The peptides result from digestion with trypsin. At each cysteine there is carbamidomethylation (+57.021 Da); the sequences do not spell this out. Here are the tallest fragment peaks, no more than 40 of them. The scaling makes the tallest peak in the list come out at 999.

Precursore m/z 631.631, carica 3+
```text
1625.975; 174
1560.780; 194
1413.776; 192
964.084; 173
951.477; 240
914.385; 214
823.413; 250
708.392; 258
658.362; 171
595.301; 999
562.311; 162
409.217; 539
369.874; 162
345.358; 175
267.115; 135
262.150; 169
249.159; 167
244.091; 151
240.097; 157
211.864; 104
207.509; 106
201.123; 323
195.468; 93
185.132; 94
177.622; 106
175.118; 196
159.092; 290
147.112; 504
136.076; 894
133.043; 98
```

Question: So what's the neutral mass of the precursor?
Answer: 1891.871 Da, the result of (m/z minus 1.00728) times 3.

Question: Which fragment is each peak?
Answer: [(175.118, "y1 +R"), (262.150, "y2 +S"), (409.217, "y3 +F"), (595.301, "y4 +W"), (708.392, "y5 +L"), (823.413, "y6 +D"), (951.477, "y7 +Q"), (159.092, "immonium W")]

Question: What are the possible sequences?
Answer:
1) IAQNEQEEQDLWFSR	99%

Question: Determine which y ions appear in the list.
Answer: y1, y2, y3, y4, y5, y6 and y7.